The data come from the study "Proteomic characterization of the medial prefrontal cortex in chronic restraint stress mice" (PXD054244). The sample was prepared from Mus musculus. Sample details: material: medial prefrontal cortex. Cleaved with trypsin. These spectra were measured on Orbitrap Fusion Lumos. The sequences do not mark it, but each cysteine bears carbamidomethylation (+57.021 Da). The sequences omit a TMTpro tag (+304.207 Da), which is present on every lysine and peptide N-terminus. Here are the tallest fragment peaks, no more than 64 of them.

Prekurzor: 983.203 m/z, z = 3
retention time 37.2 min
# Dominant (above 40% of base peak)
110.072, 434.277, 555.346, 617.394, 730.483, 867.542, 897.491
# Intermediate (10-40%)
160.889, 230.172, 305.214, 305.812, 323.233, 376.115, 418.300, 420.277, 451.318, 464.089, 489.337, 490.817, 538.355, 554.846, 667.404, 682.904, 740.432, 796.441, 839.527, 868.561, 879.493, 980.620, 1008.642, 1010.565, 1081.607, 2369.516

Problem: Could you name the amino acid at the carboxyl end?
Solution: K = lysine.

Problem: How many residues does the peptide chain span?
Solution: 20 amino acid residues.

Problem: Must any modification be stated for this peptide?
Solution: No, there is none to report.

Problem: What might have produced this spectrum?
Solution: LAQIHIQQQDQCVAITEESK (confidence 99%)

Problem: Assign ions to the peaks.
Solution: 451.32 -> y1, 538.36 -> y2, 667.40 -> y3, 796.44 -> y4, 897.49 -> y5, 1010.57 -> y6, 1081.61 -> y7, 418.30 -> b1, 489.34 -> b2, 617.39 -> b3, 730.48 -> b4, 867.54 -> b5, 434.28 -> b5^2, 980.62 -> b6, 490.82 -> b6^2, 554.85 -> b7^2, 682.90 -> b9^2, 110.07 -> Imm-H, 305.21 -> intact tag, 555.35 -> b7^2 isotope

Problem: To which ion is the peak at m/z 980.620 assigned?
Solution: The ion at m/z 980.620 is b6, corresponding to the first 6 residues (LAQIHI), charge 1+.

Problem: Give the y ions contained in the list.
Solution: y1, y2, y3, y4, y5, y6 and y7.

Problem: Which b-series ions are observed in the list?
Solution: b1, b2, b3, b4, b5, b6, b7 and b9.